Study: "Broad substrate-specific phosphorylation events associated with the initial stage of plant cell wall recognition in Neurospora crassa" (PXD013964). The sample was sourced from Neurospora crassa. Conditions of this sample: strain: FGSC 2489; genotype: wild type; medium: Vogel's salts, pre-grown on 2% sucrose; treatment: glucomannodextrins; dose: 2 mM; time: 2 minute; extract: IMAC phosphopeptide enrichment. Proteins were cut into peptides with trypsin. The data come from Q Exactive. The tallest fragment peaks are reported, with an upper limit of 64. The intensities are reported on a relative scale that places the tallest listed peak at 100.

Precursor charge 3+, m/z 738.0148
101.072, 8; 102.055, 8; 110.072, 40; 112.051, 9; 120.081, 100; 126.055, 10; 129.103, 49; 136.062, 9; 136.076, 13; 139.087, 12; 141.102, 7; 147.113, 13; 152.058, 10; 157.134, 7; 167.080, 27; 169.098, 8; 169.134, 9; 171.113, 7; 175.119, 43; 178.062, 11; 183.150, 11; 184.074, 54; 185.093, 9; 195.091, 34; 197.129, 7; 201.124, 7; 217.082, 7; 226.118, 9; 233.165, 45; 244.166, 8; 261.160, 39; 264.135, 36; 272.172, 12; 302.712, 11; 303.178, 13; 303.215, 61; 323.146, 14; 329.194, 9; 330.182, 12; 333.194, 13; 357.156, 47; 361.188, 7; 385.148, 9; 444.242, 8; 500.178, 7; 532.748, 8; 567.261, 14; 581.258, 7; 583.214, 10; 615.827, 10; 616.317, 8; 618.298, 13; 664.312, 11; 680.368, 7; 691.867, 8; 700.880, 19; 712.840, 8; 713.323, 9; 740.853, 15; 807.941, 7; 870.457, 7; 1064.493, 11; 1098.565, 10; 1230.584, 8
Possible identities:
#1 (pyro)-QGS(ph)FDTLGILTEPTDRDKR 90%
Modified residues: cyclisation to pyroglutamate on the N-terminus and phosphorylation on S3 | Molecular formula: C91H147N26O36P | Calculated mass: 2211.0209 Da | Mass error: +0.8 ppm | Matched intensity: 27% | Protein's organism: Neurospora crassa | Measured neutral mass: 2211.023 Da | Residues whose order the peaks leave open: Q1-D5, T6-L7, G8-I9, L10-E12, P13-D17
Peak identities:
101.072, 8 (Imm-Q); 102.055, 8 (Imm-E); 110.072, 40 (n/a); 112.051, 9 (n/a); 120.081, 100 (Imm-F); 126.055, 10 (n/a); 129.103, 49 (n/a); 136.062, 9 (n/a); 136.076, 13 (n/a); 139.087, 12 (n/a); 141.102, 7 (n/a); 147.113, 13 (n/a); 152.058, 10 (n/a); 157.134, 7 (n/a); 167.080, 27 (n/a); 169.098, 8 (n/a); 169.134, 9 (n/a); 171.113, 7 (n/a); 175.119, 43 (y1); 178.062, 11 (n/a); 183.150, 11 (n/a); 184.074, 54 (n/a); 185.093, 9 (n/a); 195.091, 34 (n/a); 197.129, 7 (n/a); 201.124, 7 (n/a); 217.082, 7 (n/a); 226.118, 9 (n/a); 233.165, 45 (n/a); 244.166, 8 (n/a); 261.160, 39 (n/a); 264.135, 36 (n/a); 272.172, 12 (n/a); 302.712, 11 (n/a); 303.178, 13 (n/a); 303.215, 61 (y2); 323.146, 14 (n/a); 329.194, 9 (n/a); 330.182, 12 (n/a); 333.194, 13 (n/a); 357.156, 47 (n/a); 361.188, 7 (n/a); 385.148, 9 (b4-H3PO4); 444.242, 8 (y7 2+); 500.178, 7 (b5-H3PO4); 532.748, 8 (n/a); 567.261, 14 (n/a); 581.258, 7 (n/a); 583.214, 10 (n/a); 615.827, 10 (y10 2+); 616.317, 8 (n/a); 618.298, 13 (n/a); 664.312, 11 (n/a); 680.368, 7 (n/a); 691.867, 8 (y12-H2O 2+); 700.880, 19 (y12 2+); 712.840, 8 (n/a); 713.323, 9 (n/a); 740.853, 15 (n/a); 807.941, 7 (y14 2+); 870.457, 7 (n/a); 1064.493, 11 (n/a); 1098.565, 10 (n/a); 1230.584, 8 (n/a)